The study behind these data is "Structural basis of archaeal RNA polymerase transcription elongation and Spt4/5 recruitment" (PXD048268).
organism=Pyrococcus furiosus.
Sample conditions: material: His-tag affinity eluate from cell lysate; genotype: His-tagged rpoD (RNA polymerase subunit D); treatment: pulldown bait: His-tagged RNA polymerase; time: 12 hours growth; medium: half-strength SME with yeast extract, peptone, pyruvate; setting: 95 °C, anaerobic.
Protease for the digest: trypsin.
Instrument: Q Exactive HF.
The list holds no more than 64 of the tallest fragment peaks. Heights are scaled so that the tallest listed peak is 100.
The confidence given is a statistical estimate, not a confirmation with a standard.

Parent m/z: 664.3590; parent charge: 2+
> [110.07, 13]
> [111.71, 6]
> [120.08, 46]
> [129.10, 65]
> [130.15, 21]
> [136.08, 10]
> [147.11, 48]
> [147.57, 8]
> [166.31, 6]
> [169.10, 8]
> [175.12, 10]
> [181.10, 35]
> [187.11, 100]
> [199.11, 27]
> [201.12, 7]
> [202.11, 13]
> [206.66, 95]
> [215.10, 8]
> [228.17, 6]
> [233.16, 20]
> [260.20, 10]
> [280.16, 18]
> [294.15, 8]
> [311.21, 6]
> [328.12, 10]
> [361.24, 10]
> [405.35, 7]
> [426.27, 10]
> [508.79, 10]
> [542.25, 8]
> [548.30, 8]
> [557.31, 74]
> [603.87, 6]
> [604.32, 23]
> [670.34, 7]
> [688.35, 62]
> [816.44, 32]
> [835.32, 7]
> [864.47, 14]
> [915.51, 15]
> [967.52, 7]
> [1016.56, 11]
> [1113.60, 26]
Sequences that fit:
  DVPTVKPDDTLK: secure
Modifications: none
Error: +0.3 ppm
Intensity explained: 63%
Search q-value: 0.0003
Source protein: CBS domain-containing protein (PFDSM3638_09190, A0A5C0XRM8)
Order taken from the database: D1-V2, P7-D9
Peak identities:
y(1)-H2O: 129.10
y(1): 147.11
int. PT-H2O: 181.10
a(2): 187.11
int. PT: 199.11
int. TV: 201.12
b(2): 215.10
int. VK: 228.17
y(2): 260.20
int. PDD: 328.12
y(3): 361.24
int. PTVK: 426.27
y(9) 2+: 508.79
int. PDDTL: 542.25
y(10)-H2O 2+: 548.30
y(10) 2+: 557.31
y(6)-H2O: 670.34
y(6): 688.35
y(7): 816.44
y(8): 915.51
y(9): 1016.56
y(10): 1113.60